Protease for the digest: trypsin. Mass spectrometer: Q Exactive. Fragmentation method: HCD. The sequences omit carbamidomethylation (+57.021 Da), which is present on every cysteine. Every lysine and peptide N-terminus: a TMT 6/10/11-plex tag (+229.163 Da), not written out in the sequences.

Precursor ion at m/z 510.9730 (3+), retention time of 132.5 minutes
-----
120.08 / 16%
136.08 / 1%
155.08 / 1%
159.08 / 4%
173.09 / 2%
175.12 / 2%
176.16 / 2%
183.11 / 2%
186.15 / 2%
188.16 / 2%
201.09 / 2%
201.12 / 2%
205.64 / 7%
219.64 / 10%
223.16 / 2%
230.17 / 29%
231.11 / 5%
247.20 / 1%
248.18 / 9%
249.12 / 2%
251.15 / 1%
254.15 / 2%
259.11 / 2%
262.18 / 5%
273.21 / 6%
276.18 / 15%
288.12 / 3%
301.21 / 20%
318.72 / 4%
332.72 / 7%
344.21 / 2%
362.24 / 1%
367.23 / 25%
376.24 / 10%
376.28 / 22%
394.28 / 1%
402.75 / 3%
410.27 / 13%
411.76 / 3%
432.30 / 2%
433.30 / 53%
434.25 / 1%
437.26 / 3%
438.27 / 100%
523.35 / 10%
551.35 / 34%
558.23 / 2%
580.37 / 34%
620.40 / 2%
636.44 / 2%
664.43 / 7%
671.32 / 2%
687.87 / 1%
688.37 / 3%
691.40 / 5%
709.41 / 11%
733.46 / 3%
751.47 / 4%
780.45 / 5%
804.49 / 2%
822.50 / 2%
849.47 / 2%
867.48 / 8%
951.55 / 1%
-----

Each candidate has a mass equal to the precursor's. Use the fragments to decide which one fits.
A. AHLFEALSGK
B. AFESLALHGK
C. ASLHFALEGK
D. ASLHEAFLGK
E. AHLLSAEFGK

E
Matches (b and y ions) = 7 for A, 3 for B, 3 for C, 3 for D and 18 for E.

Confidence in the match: 99%
Assigned peaks: 120.08 (F immonium) | 159.08 (internal SA) | 173.09 (internal AE-28) | 183.11 (internal LS-18) | 201.09 (internal AE) | 201.12 (internal LS) | 219.64 (b2(2+)) | 223.16 (internal HL-28) | 230.17 (tag ion) | 251.15 (internal HL) | 273.21 (a1) | 276.18 (b3(2+)) | 288.12 (internal SAE) | 301.21 (b1) | 332.72 (b4(2+)) | 367.23 (b5-18(2+)) | 376.24 (b5(2+)) | 376.28 (y1) | 402.75 (b6-18(2+)) | 410.27 (a2) | 411.76 (b6(2+)) | 433.30 (y2) | 438.27 (b2) | 523.35 (a3) | 551.35 (b3) | 580.37 (y3) | 636.44 (a4) | 664.43 (b4) | 691.40 (y4-18) | 709.41 (y4) | 733.46 (b5-18) | 751.47 (b5) | 780.45 (y5) | 804.49 (b6-18) | 822.50 (b6) | 849.47 (y6-18) | 867.48 (y6) | 951.55 (b7)